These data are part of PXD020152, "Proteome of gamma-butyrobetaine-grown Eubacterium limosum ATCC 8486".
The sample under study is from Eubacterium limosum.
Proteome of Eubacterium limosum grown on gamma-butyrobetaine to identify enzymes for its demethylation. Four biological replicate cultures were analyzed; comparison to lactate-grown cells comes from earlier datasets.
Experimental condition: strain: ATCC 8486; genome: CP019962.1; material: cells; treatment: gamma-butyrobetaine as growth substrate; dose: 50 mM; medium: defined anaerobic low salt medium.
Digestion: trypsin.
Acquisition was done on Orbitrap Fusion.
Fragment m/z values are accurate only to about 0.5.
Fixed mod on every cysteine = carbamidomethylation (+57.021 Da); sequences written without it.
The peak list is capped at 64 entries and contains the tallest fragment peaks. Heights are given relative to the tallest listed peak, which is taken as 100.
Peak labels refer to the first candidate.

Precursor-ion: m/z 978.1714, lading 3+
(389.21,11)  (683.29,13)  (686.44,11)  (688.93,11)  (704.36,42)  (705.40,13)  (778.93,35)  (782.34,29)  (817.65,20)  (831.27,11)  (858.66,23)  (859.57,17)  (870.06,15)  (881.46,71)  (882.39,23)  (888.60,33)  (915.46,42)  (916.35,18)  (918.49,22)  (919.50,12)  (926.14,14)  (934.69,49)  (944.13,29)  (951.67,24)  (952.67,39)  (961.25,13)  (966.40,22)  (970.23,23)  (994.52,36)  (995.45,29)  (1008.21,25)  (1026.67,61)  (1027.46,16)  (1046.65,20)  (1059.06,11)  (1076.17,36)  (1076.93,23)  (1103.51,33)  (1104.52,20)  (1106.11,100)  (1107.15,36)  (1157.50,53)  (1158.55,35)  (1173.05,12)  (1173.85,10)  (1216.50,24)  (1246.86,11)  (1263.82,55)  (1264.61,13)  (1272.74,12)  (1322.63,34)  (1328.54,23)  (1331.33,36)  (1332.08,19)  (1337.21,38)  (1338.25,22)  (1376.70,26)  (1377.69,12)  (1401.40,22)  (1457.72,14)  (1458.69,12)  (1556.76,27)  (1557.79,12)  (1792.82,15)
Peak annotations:
389.21  y3 +EKI
704.36  y6 +DSI
918.49  y8 +TI
1046.65  y10 +GA
1103.51  y11 +G
1376.70  y13 +CL
688.93  y13^2+
831.27  y16^2+ +GQV
888.60  y17^2+ +D
970.23  y18^2+ +Y
1026.67  y19^2+ +L
1076.17  y20^2+ +V
1331.33  y25^2+
683.29  b7
782.34  b8 +V
881.46  b9 +V
994.52  b10 +L
1157.50  b11 +Y
1457.72  b14 +DGQ
1556.76  b15 +V
778.93  b15^2+
915.46  b17^2+ +CL
944.13  b18^2+ +G
1008.21  b20^2+ +GA
1173.05  b23^2+ +TID
1337.21  b26^2+ +SIE
1401.40  b27^2+ +K
1106.11  b22-18^2+
1263.82  b25-18^2+
1216.50  y12 or b24^2+
1272.74  b25^2+ or b12
705.40  y6 isotope
882.39  b9 isotope
919.50  y8 isotope
995.45  b10 isotope
1104.52  y11 isotope
1158.55  b11 isotope
1377.69  y13 isotope
1458.69  b14 isotope
1557.79  b15 isotope
Proposed peptides:
  AVTPGQEVVLYDGQVCLGGATIDSIEKI - 99%
Formula: C128H210N32O44S | Mass error: +0.8 ppm | Share of listed intensity explained: 70% | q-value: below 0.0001 | Measured neutral mass: 2931.492 Da | Order taken from the database: A1-T3, P4-E7, G13-Q14, C16-L17, G19-A20, T21-I22, S24-I25